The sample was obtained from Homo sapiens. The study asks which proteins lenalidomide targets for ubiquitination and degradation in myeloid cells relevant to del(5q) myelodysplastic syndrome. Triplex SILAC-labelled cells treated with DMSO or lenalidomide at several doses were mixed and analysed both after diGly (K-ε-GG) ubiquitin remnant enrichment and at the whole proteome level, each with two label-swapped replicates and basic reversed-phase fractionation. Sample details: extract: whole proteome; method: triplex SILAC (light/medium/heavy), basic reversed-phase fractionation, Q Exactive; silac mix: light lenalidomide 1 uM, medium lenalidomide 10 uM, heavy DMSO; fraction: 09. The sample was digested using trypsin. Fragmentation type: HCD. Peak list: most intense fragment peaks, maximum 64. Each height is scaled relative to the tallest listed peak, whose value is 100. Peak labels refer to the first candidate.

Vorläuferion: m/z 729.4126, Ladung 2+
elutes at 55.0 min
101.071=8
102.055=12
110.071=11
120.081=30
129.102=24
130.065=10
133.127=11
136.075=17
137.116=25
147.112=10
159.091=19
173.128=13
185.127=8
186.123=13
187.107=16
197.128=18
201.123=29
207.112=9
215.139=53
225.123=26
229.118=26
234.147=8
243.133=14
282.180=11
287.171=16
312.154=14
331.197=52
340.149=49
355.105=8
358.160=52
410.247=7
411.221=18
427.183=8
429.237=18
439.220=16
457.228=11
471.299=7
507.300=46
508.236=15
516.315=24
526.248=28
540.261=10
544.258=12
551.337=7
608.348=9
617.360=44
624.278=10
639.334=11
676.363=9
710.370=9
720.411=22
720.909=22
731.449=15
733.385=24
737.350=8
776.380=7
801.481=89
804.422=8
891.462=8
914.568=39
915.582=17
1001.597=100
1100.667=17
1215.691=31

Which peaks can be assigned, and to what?
147.112 (y1 +K) | 234.147 (y2 +S) | 331.197 (y3 +P) | 516.315 (y5 +GK) | 617.360 (y6 +T) | 801.481 (y8 +AL) | 914.568 (y9 +I) | 1001.597 (y10 +S) | 1100.667 (y11 +V) | 1215.691 (y12 +D) | 608.348 (y12^2+) | 243.133 (b2 +EL) | 358.160 (b3 +D) | 457.228 (b4 +V) | 544.258 (b5 +S) | 129.102 (y1-H2O) | 225.123 (b2-H2O) | 340.149 (b3-H2O) | 439.220 (b4-H2O) | 526.248 (b5-H2O) | 639.334 (b6-H2O) | 710.370 (b7-H2O) | 102.055 (a1) | 215.139 (a2) | 720.411 (precursor-H2O^2+) | 173.128 (int. SI-CO) | 185.127 (int. IA) | 186.123 (int. GK) | 187.107 (int. VS) | 201.123 (int. SI) | 229.118 (int. LD) | 287.171 (int. TGK) | 720.909 (precursor-H2O^2+ M+1)

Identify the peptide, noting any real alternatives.
ELDVSIALTGKPSK - confident

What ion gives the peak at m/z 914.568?
The annotation at m/z 914.568 is y9, which stands for the last 9 residues (IALTGKPSK), charge 1+.

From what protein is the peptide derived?
WD repeat- and FYVE domain-containing protein 4 (WDFY4, Q6ZS81), residues 3138 to 3151.

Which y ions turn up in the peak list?
y1, y2, y3, y5, y6, y8, y9, y10, y11 and y12.

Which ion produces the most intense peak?
It is y10 at m/z 1001.597: the last 10 residues (SIALTGKPSK), charge 1+.